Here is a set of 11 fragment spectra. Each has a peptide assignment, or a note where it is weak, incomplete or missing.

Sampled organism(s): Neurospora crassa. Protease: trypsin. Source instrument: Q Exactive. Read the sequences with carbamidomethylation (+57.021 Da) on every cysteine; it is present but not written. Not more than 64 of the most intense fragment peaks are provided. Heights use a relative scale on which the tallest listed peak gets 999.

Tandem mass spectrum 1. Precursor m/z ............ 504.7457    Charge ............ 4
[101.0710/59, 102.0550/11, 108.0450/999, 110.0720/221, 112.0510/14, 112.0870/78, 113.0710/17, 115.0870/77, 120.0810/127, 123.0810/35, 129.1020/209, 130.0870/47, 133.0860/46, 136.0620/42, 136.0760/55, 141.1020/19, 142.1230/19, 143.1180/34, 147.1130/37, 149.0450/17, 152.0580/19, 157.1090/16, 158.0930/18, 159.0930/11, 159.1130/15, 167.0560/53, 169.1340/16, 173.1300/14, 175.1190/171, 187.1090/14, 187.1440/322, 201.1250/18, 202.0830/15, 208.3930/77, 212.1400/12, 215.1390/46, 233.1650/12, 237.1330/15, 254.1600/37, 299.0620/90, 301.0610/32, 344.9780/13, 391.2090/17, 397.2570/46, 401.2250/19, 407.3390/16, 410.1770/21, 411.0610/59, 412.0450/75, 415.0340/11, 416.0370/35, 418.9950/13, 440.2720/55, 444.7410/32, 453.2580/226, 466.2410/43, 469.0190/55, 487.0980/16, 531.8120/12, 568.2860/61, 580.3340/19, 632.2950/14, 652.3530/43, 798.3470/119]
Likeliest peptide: TLSNANDRGT[Phospho]PRPDHKR as its M+1 isotope
ID confidence: 0.50
Next best: TLS[Phospho]NANDRGTPRPDHKR as its M+1 isotope, 0.30
Too few site-determining ions to place the modification firmly.
Annotated peaks under the best match: H immonium 110.0720; R-17 immonium 112.0870; y(1)-18 157.1090; y(1)-17 158.0930; y(1) 175.1190; a(2) 187.1440; b(2) 215.1390; y(3) 440.2720; y(7)-17^2 444.7410; y(7)^2 453.2580; internal PRPD 466.2410; y(5) 652.3530

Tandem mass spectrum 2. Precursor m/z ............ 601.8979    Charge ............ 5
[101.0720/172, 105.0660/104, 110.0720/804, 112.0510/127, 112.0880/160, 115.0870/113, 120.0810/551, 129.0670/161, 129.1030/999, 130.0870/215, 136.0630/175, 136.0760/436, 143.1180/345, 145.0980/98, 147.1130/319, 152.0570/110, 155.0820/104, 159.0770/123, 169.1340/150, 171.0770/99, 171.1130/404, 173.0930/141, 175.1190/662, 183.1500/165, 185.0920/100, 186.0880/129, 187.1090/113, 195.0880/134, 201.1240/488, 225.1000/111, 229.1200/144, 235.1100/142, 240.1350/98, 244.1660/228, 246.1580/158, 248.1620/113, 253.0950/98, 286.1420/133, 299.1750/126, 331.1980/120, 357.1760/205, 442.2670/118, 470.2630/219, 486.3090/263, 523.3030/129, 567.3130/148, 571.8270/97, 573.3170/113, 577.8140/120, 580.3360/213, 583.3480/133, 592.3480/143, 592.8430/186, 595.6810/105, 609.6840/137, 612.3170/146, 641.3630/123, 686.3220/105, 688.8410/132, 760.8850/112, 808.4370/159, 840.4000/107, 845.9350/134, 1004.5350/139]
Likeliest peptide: LGLDAILGQSSTAVSNTDGKTS[Phospho]PVGSHSPK as its M+1 isotope
ID confidence: 0.20
Next best: LGLDAILGQS[Phospho]STAVSNTDGKTSPVGSHSPK as its M+1 isotope, 0.15; LGLDAILGQSS[Phospho]TAVSNTDGKTSPVGSHSPK as its M+1 isotope, 0.15; LGLDAILGQSSTAVS[Phospho]NTDGKTSPVGSHSPK as its M+1 isotope, 0.15
Too few site-determining ions to place the modification firmly.
Annotated peaks under the best match: Q immonium 101.0720; H immonium 110.0720; y(1)-18 129.1030; y(1)-17 130.0870; a(2) 143.1180; y(1) 147.1130; b(2) 171.1130; y(2) 244.1660; internal GLD 286.1420; internal LGQ 299.1750; y(3) 331.1980; internal GLDA 357.1760; a(5) 442.2670; b(5) 470.2630; b(6) 583.3480; y(6) 612.3170; y(8) 808.4370

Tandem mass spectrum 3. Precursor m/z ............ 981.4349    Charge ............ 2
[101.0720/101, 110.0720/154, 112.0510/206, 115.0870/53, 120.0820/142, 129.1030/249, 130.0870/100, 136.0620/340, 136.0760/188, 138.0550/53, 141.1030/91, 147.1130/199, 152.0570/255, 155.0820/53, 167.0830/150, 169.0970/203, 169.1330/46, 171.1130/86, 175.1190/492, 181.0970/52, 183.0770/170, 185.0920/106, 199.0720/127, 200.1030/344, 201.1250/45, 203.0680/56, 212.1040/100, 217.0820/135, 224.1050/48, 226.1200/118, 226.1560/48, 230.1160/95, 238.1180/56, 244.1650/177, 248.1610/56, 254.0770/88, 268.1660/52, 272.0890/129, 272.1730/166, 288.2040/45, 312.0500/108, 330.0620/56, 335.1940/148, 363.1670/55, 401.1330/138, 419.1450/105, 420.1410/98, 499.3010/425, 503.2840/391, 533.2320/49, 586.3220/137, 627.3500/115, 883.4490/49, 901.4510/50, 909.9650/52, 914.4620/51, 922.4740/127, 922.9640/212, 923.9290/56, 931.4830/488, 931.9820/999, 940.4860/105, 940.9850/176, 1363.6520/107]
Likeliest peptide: DSSELLS[Phospho]PTGPLT[Phospho]PASTK as its M+1 isotope
ID confidence: 0.80
Annotated peaks: y(1)-18 129.1030; y(1)-17 130.0870; y(1) 147.1130; b(2) 203.0680; y(2) 248.1610; b(3)-18 272.0890; y(3) 335.1940; b(4)-18 401.1330; b(4) 419.1450; y(5) 503.2840; y(6)-98 586.3220

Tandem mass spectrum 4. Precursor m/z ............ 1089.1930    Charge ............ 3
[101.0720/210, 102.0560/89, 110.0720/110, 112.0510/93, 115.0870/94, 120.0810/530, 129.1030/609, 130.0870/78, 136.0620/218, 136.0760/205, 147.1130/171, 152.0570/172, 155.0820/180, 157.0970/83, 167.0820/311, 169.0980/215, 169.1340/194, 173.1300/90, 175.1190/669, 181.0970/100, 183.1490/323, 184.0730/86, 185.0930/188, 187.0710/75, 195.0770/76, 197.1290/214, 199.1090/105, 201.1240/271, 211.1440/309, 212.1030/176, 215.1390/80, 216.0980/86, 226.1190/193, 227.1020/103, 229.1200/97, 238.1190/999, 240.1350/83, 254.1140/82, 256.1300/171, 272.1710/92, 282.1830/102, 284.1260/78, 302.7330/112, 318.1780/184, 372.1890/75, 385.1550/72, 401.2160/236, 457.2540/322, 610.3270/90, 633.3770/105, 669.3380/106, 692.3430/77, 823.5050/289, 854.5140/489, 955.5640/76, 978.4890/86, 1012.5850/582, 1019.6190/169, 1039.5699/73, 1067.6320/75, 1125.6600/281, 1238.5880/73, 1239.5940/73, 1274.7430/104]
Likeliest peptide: SPAM[Oxidation]SSLT[Phospho]PAHSPGSFSNSTVIGTPTSAPILR as its M+1 isotope
ID confidence: 0.20
Next best: SPAM[Oxidation]SSLTPAHS[Phospho]PGSFSNSTVIGTPTSAPILR as its M+1 isotope, 0.15; SPAM[Oxidation]SS[Phospho]LTPAHSPGSFSNSTVIGTPTSAPILR as its M+1 isotope, 0.05
Too few site-determining ions to place the modification firmly.
Annotated peaks under the best match: H immonium 110.0720; F immonium 120.0810; a(2) 157.0970; b(2)-18 167.0820; y(1) 175.1190; b(2) 185.0930; b(3)-18 238.1190; b(3) 256.1300; internal API 282.1830; b(4)-18 385.1550; y(8) 854.5140; y(9) 955.5640; y(10) 1012.5850; y(11) 1125.6600

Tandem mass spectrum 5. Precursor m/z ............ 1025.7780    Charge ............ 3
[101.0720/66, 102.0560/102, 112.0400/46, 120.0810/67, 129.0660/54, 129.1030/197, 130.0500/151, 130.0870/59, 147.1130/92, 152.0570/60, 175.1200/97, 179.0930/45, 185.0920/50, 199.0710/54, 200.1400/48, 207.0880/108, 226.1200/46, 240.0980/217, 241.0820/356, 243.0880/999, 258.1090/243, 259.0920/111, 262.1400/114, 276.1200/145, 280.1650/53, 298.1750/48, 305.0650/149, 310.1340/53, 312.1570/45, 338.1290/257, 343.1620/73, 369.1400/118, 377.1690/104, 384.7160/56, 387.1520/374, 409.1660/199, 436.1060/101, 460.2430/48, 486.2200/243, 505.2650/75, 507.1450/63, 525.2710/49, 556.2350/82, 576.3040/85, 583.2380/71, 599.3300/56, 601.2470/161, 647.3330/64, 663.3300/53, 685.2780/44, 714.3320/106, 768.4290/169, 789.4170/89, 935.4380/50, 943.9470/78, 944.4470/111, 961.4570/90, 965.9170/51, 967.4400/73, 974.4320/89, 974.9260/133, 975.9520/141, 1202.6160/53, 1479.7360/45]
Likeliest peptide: S[Phospho]EQVDLTTIPIS[Phospho]PEGGNTNGDAAAAKDDK as its M+1 isotope
ID confidence: 0.40
Next best: SEQVDLTT[Phospho]IPIS[Phospho]PEGGNTNGDAAAAKDDK as its M+1 isotope, 0.10; S[Phospho]EQVDLTT[Phospho]IPISPEGGNTNGDAAAAKDDK as its M+1 isotope, 0.10; SEQVDLT[Phospho]TIPIS[Phospho]PEGGNTNGDAAAAKDDK as its M+1 isotope, 0.05
Too few site-determining ions to place the modification firmly.
Annotated peaks under the best match: Q immonium 101.0720; E immonium 102.0560; y(1)-18 129.1030; y(1)-17 130.0870; y(1) 147.1130; b(2)-98 199.0710; y(2) 262.1400; y(3) 377.1690; y(4) 505.2650; b(4)-17 507.1450; y(5) 576.3040; y(6) 647.3330; y(8) 789.4170; y(10)-17 944.4470; y(10) 961.4570

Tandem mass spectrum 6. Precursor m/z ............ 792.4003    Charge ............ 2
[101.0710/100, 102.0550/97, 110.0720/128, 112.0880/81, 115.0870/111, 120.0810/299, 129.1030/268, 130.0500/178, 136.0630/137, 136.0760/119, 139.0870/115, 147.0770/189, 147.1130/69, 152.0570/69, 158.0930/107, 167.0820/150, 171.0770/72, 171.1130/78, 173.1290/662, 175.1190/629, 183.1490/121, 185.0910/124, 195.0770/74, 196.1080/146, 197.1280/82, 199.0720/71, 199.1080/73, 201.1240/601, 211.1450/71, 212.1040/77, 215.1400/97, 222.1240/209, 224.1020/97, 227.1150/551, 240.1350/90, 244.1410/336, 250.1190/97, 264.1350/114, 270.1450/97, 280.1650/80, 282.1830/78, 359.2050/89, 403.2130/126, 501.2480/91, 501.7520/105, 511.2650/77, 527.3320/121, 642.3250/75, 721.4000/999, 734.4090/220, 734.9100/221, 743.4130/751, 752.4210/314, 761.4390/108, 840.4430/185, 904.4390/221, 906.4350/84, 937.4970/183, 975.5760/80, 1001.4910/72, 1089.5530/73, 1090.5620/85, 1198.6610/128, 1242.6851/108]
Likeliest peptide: SRPTS[Phospho]TLYAPIAAR
ID confidence: 0.60
Next best: SRPT[Phospho]STLYAPIAAR, 0.15; SRPTST[Phospho]LYAPIAAR, 0.05
Too few site-determining ions to place the modification firmly.
Annotated peaks under the best match: R-17 immonium 112.0880; Y immonium 136.0760; y(1)-17 158.0930; y(1) 175.1190; b(2)-17 227.1150; b(2) 244.1410; internal API 282.1830; b(5)-98 511.2650; y(5) 527.3320; prec-98^2 743.4130; y(7) 761.4390; y(9) 975.5760; y(12)-98 1242.6851

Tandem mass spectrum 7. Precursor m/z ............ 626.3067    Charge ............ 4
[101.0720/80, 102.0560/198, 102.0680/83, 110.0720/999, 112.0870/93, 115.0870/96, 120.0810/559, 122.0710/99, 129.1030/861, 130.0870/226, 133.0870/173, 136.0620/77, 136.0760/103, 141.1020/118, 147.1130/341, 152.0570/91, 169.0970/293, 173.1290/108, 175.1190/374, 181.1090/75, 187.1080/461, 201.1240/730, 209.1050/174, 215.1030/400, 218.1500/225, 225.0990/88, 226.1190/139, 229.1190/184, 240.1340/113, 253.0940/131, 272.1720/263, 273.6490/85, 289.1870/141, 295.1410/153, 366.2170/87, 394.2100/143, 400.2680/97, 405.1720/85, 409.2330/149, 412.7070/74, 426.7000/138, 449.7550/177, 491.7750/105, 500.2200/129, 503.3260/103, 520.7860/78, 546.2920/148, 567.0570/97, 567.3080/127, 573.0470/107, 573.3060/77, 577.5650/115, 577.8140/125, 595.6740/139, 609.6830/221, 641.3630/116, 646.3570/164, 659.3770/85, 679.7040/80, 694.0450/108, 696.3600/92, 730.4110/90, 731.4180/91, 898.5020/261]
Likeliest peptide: KDQQSQHM[Oxidation]IPQS[Phospho]VPAALHHPR as its M+1 isotope
ID confidence: 0.90
Chemical formula: C103H166N35O34PS; Matched intensity: 30%; Cleavages seen: 9 of 20; Protein match: Nitrogen catabolic enzyme regulatory protein (nit-2, P19212); Taxon: Neurospora crassa; Order not shown by the fragments: K1-H7, I9-V13, P14-A15
Annotated peaks: Q immonium 101.0720; H immonium 110.0720; R-17 immonium 112.0870; y(1) 175.1190; b(2)-18 226.1190; internal PAA 240.1340; y(2) 272.1720; y(4)^2 273.6490; y(3) 409.2330; b(7)^2 426.7000; y(8)^2 449.7550; b(8)^2 500.2200; y(4) 546.2920; y(12)-98^2 646.3570; y(5) 659.3770; y(6) 730.4110; y(6)+i 731.4180; y(8) 898.5020

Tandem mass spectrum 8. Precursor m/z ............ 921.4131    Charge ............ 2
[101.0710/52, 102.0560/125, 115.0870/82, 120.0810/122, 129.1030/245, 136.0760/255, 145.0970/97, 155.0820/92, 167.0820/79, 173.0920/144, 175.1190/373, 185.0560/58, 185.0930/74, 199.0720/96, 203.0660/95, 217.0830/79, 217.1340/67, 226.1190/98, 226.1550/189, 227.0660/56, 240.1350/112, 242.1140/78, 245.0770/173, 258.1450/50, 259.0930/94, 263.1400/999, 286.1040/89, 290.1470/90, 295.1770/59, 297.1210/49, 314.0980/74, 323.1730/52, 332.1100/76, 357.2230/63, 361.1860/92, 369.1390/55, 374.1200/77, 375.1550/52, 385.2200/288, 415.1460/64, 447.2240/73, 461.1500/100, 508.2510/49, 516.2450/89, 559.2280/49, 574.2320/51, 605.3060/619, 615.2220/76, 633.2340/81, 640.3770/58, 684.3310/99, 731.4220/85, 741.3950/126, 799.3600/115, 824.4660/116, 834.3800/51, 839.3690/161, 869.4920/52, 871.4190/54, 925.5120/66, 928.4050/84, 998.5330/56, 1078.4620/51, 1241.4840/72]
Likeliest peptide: ATSDEEIEKPKS[Phospho]PSPF
ID confidence: 0.95
Chemical formula: C77H121N18O32P; Mass error: -0.8 ppm; Matched intensity: 44%; Cleavages seen: 6 of 15; Protein match: PH domain-containing protein (NCU00935, Q7SFB2); Taxon: Neurospora crassa; Order not shown by the fragments: A1-T2, S3-D4, I7-K9, P10-S12, P13-S14, P15-F16
Annotated peaks: E immonium 102.0560; F immonium 120.0810; a(2) 145.0970; b(2)-18 155.0820; b(2) 173.0920; b(3)-18 242.1140; y(2) 263.1400; internal SDE-18 314.0980; internal SDE 332.1100; internal DEE 374.1200; b(4) 375.1550; y(4) 447.2240; internal SDEE 461.1500; y(5)-98 516.2450; y(10)^2 605.3060; b(6)-18 615.2220; b(6) 633.2340; y(7)-98 741.3950; y(7) 839.3690; y(8)-98 869.4920; y(9)-98 998.5330

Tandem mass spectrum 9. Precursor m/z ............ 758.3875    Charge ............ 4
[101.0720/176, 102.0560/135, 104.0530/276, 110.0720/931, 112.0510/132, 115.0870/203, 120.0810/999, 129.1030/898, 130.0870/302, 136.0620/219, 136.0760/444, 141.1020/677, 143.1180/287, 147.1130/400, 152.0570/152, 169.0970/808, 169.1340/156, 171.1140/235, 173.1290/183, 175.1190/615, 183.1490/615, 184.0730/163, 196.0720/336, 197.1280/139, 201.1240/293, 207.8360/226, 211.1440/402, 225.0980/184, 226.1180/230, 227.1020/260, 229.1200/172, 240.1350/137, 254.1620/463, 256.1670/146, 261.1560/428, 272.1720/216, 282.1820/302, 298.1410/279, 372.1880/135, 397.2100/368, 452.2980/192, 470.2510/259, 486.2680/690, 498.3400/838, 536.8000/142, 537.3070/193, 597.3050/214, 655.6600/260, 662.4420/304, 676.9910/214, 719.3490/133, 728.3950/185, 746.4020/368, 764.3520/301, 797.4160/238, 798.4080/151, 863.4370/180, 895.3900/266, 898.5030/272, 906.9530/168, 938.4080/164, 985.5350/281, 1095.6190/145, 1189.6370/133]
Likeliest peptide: RPS[Phospho]FPVMPALDENSIVTPLTAVQPQNK as its M+1 isotope
ID confidence: 0.85
Next best: RPS[Phospho]FPVMPALDEN[Deamidated]SIVTPLTAVQPQNK, 0.05
A deamidated peptide is hard to tell from a heavier isotope of the unmodified one.
Chemical formula: C131H214N35O43PS; Matched intensity: 35%; Cleavages seen: 7 of 26; Protein match: SAM and PH domain-containing protein (ham-9, Q7S041); Taxon: Neurospora crassa; Order not shown by the fragments: R1-P2, S3-V6, P8-T17, P18-Q23, P24-Q25
Annotated peaks under the best match: Q immonium 101.0720; E immonium 102.0560; M immonium 104.0530; F immonium 120.0810; y(1)-18 129.1030; y(1)-17 130.0870; y(1) 147.1130; b(2) 254.1620; y(2) 261.1560; internal PAL 282.1820; y(3)-17 372.1880; internal PALD 397.2100; b(4)-98 470.2510; y(4) 486.2680; y(5)-17 597.3050; b(6) 764.3520; b(7)-98 797.4160; b(7) 895.3900; y(10) 1095.6190

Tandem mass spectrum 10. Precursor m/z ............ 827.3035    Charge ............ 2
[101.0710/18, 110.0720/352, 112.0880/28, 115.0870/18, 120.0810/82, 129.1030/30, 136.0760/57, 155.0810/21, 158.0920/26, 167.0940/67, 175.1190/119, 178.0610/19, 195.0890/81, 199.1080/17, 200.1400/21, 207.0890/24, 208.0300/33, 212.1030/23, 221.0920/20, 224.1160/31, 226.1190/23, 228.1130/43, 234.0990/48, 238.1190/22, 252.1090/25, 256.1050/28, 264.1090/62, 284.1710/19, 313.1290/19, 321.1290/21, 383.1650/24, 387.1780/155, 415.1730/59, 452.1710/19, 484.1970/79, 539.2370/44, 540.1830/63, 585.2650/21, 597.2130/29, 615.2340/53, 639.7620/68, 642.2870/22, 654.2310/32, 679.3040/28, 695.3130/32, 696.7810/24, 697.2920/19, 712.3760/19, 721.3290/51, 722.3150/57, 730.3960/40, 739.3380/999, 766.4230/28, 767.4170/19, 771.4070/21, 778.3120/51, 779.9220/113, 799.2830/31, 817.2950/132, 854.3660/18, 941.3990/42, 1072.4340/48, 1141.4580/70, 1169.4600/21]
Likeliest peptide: unidentified

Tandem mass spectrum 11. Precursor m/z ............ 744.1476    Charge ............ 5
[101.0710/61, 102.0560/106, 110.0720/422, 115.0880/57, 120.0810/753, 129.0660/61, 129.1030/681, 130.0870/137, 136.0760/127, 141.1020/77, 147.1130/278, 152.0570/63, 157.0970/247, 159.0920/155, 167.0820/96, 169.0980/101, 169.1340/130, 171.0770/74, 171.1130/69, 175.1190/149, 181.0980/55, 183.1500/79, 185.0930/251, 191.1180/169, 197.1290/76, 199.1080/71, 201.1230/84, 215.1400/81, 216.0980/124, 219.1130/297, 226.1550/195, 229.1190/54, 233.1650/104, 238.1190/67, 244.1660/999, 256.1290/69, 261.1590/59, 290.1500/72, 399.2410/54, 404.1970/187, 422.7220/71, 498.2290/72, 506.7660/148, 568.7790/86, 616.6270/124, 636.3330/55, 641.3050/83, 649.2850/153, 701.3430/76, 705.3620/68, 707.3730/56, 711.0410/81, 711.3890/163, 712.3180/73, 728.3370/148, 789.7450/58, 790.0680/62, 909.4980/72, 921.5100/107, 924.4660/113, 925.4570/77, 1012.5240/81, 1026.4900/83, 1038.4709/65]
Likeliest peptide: IFEHNSPVNTPSPSAATEEISKNDLES[Phospho]PERDPK as its M+1 isotope
ID confidence: 0.35
Next best: IFEHNSPVNT[Phospho]PSPSAATEEISKNDLESPERDPK as its M+1 isotope, 0.10; IFEHNSPVNTPS[Phospho]PSAATEEISKNDLESPERDPK as its M+1 isotope, 0.10
Too few site-determining ions to place the modification firmly.
Annotated peaks under the best match: E immonium 102.0560; H immonium 110.0720; F immonium 120.0810; y(1)-18 129.1030; y(1)-17 130.0870; y(1) 147.1130; y(2)-18 226.1550; a(2) 233.1650; internal PSA-18 238.1190; y(2) 244.1660; internal PSA 256.1290; b(2) 261.1590; b(7)-18^2 404.1970; internal PERD 498.2290; b(5) 641.3050; y(12)-98^2 705.3620; b(6) 728.3370; b(8) 924.4660